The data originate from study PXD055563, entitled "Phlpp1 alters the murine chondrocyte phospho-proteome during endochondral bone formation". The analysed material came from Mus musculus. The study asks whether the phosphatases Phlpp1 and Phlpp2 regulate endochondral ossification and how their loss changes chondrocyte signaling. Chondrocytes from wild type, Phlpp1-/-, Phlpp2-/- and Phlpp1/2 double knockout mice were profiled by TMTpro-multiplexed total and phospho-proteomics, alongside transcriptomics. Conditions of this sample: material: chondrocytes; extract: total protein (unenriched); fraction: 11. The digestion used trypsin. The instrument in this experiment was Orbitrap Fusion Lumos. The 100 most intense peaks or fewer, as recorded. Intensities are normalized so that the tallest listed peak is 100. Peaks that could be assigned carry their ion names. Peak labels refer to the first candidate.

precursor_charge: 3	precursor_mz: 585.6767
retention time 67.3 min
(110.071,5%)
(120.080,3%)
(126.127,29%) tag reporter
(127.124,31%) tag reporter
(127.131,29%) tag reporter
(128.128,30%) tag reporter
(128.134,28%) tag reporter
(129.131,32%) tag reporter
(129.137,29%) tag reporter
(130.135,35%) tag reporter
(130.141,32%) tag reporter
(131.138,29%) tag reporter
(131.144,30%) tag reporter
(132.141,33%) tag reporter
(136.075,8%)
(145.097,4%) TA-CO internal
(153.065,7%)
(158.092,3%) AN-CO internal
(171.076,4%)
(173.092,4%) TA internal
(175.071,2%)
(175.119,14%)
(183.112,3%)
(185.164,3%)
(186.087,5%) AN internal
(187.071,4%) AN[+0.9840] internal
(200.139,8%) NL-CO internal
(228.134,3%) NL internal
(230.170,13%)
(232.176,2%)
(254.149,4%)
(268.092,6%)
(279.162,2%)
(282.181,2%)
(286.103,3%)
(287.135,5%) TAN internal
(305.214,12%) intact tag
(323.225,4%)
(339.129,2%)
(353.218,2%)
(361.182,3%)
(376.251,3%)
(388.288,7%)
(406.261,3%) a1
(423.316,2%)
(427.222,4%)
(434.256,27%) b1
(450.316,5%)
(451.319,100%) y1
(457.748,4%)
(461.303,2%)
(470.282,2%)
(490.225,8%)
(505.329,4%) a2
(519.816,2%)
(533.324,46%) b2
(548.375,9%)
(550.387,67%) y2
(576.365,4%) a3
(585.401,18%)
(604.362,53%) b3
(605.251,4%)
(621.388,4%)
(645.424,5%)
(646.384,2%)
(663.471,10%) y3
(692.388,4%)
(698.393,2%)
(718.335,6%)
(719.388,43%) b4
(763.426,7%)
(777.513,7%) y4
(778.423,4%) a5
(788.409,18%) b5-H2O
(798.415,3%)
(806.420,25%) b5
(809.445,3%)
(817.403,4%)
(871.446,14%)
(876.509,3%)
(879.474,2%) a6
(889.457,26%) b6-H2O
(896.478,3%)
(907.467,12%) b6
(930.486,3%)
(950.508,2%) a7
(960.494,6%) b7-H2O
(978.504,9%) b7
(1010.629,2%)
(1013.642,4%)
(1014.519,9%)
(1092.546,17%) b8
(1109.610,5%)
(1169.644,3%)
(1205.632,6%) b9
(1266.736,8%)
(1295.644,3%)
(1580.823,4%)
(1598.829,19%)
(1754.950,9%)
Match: [+304.2071]-EVAN[+0.9840]STANLVK[+304.2071] - confident, 99%
Mods: a TMTpro tag on the N-terminus, deamidation on N4 and a TMTpro tag on K11 | Monoisotopic mass: 1754.0071 Da | Mass error: +0.7 ppm | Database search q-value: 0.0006 | Observed mass: 1754.008 Da